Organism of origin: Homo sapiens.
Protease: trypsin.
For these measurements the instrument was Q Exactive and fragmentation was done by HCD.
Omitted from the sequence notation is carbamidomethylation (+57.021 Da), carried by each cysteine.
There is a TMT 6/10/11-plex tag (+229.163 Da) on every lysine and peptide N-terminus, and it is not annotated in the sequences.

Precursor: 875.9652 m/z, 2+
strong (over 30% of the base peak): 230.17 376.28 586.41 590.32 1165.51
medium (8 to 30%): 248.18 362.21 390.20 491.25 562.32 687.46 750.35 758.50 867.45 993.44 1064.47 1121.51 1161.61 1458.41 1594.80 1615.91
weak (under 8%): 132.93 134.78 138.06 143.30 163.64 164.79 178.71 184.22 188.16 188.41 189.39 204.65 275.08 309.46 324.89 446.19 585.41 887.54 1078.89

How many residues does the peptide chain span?
The peptide is 11 residues long.

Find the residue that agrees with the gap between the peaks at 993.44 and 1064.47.
Gap 71.03: alanine (A), residue mass 71.04.

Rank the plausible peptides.
CTVCNEATPIK (confidence 99%)

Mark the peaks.
230.17: whole tag
275.08: internal CN
362.21: a1
376.28: y1
390.20: b1
491.25: b2
562.32: a3
586.41: y3
590.32: b3
687.46: y4
750.35: b4
758.50: y5
867.45: prec-NH3 2+
887.54: y6
993.44: b6
1064.47: b7
1161.61: y8
1165.51: b8

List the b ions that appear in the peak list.
b1, b2, b3, b4, b6, b7 and b8.